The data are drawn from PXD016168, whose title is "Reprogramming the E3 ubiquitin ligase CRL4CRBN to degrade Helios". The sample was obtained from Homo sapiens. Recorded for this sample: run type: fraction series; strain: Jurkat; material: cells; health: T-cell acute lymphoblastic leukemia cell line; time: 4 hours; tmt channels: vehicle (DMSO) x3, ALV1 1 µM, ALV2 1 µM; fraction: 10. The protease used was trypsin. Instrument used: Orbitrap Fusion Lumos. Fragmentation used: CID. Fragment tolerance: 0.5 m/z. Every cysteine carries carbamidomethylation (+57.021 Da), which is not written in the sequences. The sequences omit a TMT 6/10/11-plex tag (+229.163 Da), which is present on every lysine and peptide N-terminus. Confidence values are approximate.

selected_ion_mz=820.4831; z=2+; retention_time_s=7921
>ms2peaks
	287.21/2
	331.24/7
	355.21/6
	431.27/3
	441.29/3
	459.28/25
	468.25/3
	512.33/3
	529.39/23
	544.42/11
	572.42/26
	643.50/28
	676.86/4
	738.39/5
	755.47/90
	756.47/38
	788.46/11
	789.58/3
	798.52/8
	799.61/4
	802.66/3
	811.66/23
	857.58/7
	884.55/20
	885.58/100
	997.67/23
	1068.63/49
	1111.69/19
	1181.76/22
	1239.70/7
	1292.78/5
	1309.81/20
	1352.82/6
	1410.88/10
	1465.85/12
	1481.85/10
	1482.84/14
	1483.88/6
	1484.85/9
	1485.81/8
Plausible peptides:
- TQIALEPEQILR - very strong, 99%
Modifications: only the fixed ones; Chemical formula: C70[13C]4H127N18[15N]O22; Precursor error: +0.5 ppm; Explained intensity: 79%; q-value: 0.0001; From protein: Programmed cell death protein 2 (PDCD2, Q16342); Position in protein: 246-257; Observed mass: 1638.952 Da
Interpreted peaks:
885.58: b6
755.47: y6
1068.63: y9
643.50: b4
572.42: b3
459.28: b2
529.39: y4
997.67: y8
811.66: prec-H2O²⁺
1181.76: y10
884.55: y7
1309.81: y11
1111.69: b8
1465.85: b11
544.42: a3
331.24: b1
1239.70: b9
857.58: a6
1352.82: b10
1292.78: y11-NH3
431.27: a2
441.29: b2-H2O
512.33: y4-NH3